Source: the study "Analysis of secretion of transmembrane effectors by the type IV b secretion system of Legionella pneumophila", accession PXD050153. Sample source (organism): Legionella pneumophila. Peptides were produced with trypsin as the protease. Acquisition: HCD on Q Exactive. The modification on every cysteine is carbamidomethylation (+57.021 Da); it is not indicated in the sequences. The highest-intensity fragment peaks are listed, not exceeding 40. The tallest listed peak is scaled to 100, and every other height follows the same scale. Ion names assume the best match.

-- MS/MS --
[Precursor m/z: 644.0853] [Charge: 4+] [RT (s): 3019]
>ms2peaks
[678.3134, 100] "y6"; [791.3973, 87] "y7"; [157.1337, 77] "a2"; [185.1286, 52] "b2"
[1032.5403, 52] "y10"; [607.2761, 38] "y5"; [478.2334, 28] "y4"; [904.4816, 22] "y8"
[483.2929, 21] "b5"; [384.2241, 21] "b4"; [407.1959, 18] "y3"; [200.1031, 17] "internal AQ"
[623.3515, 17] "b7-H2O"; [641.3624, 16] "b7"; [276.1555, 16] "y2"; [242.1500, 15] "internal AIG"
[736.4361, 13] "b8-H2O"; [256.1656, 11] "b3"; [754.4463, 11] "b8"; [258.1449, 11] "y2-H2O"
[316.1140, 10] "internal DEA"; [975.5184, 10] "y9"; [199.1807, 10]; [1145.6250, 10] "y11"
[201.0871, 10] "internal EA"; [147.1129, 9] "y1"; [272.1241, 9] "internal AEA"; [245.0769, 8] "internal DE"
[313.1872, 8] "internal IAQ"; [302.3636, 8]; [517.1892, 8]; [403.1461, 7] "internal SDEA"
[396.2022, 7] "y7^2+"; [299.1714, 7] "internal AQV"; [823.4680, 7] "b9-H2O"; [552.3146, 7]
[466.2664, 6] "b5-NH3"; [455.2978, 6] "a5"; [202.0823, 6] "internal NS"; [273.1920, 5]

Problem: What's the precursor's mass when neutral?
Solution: 2572.312 Da. Working: subtract the proton mass 1.00728 from the m/z, then multiply by 4.

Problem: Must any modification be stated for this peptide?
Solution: None.

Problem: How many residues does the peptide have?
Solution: It contains 26 residues.

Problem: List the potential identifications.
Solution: AIAQVGTISANSDEAIGAIIAEAMEK
Chance of being right: 99%

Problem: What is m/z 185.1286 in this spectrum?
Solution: You are looking at b2 at m/z 185.1286, which corresponds to the first 2 residues (AI), charge 1+.

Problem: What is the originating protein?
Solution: Chaperonin GroEL (groEL, P69050), residues 142 to 167 (shared; other genes: 2).

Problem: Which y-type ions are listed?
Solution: y1, y2, y3, y4, y5, y6, y7, y8, y9, y10 and y11.